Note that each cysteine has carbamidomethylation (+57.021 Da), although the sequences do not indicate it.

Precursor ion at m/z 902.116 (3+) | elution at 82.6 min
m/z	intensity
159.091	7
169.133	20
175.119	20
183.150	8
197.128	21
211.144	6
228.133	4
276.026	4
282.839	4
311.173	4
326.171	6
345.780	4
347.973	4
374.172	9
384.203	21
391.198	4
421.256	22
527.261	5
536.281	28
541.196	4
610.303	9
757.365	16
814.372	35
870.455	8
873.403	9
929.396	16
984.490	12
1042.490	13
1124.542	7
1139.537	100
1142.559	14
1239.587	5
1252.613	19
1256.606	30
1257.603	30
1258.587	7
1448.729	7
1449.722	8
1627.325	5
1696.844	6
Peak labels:
175.119,y1
421.256,y3
536.281,y4
814.372,y6
929.396,y7
1042.490,y8
1139.537,y9
1252.613,y10
1448.729,y12
384.203,b3
610.303,b5
757.365,b6
870.455,b7
984.490,b8
1142.559,b10
1256.606,b11
527.261,b9-H2O^2+
1124.542,b10-H2O
1239.587,b11-NH3
169.133,int. PV-CO
183.150,int. LP-CO
197.128,int. PV
211.144,int. LP
228.133,int. LN
311.173,int. NPV
326.171,int. PLD
374.172,int. PEF
541.196,int. YDDF
1257.603,b11 iso1
1449.722,y12 iso1
Possible sequences:
#1 VFHPEFLNSANPVLPLDYDDFVR, probability 0.99
PTMs: none
Chemical formula: C127H182N30O36
Theoretical neutral mass: 2703.3333 Da
Bond coverage: 15 of 22
Observed mass: 2703.326 Da

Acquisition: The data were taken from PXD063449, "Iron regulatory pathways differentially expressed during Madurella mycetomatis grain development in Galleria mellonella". The sample was prepared from Madurella mycetomatis. The sample: strain: MM55; material: mycelia; treatment: iron limitation; time: 7 days; medium: iron-deplete yeast nitrogen base with glucose and glutamine, pH 6.5; extract: SDS lysate, FASP tryptic digest. The proteins had been digested by trypsin. Acquisition: HCD on Q Exactive.